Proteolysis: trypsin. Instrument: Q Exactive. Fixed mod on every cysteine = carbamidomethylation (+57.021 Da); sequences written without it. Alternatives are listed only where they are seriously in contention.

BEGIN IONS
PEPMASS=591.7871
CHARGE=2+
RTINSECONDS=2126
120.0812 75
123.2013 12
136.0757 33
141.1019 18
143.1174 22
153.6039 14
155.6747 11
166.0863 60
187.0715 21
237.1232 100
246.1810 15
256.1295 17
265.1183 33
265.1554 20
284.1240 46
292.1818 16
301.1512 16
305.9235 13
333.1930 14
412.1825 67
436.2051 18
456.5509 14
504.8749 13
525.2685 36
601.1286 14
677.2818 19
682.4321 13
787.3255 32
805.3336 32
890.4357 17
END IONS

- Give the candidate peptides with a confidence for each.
  TYEPGEQIVF 99%

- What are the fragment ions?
  120.0812,imm F
136.0757,imm Y
166.0863,y1
187.0715,int(GE)
237.1232,a2
265.1183,b2
265.1554,y2
284.1240,int(EPG)
412.1825,int(PGEQ)
525.2685,int(PGEQI)
677.2818,b6
787.3255,b7-H2O
805.3336,b7